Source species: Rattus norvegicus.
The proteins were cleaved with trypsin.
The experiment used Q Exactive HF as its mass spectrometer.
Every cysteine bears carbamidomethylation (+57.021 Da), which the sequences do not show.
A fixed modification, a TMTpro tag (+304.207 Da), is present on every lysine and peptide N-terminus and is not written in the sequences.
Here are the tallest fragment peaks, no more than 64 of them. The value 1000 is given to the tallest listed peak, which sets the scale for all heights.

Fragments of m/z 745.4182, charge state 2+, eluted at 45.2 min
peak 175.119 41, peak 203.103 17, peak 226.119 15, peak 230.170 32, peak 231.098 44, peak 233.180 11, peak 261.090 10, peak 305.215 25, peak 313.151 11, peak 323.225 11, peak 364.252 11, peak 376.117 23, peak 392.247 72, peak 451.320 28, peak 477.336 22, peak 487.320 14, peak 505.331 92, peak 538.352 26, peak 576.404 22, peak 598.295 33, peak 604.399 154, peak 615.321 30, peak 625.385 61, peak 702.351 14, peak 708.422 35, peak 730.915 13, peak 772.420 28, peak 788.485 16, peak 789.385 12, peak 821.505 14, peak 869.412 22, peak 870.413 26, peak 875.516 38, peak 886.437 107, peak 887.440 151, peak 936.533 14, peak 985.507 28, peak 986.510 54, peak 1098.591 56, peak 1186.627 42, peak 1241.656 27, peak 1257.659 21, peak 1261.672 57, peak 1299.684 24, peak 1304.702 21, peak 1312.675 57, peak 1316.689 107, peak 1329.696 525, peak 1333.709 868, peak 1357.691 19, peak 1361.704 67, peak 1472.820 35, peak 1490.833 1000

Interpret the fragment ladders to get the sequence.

The precursor, m/z 745.4182 with charge state 2+, has neutral mass 1488.822 Da.

y series, read from the C-terminus, starting from water plus a proton (19.018):
y1 175.119: +156.101 = R
y ion 615.321: +440.202 = an unresolved gap
y ion 702.351: +87.030 = S
y ion 789.385: +87.034 = S
y ion 886.437: +97.052 = P
y ion 985.507: +99.070 = V
y ion 1098.591: +113.084 = L/I
Gap between the last y ion and the whole peptide (MH+): 391.24 = S with the terminal +304.21

b series, N-terminal residue first, counted from a proton (1.007):
b1 392.247: +391.240 = S with the terminal +304.21
b2 505.331: +113.084 = L/I
b3 604.399: +99.068 = V
b5 788.485: +184.086 = perhaps P + S (order unknown)
b6 875.516: +87.031 = S

Combined: SLVPSS[gap 440.202]R. These steps give only the mass of each gap. L is written for L/I.

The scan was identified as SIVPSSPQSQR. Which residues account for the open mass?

- PQSQ: calculated 440.202, observed 440.202
Its calculated mass is 1488.822 Da, and the precursor gives 1488.822.

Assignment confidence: 99%
Assigned peaks:
| m/z | ion |
|---|---|
| 175.119 | y1+ |
| 305.215 | intact tag |
| 364.252 | a1+ |
| 392.247 | b1+ |
| 477.336 | a2+ |
| 487.320 | b2-H2O+ |
| 505.331 | b2+ |
| 576.404 | a3+ |
| 598.295 | y5-NH3+ |
| 604.399 | b3+ |
| 615.321 | y5+ |
| 702.351 | y6+ |
| 788.485 | b5+ |
| 789.385 | y7+ |
| 869.412 | y8-NH3+ |
| 875.516 | b6+ |
| 886.437 | y8+ |
| 985.507 | y9+ |
| 1098.591 | y10+ |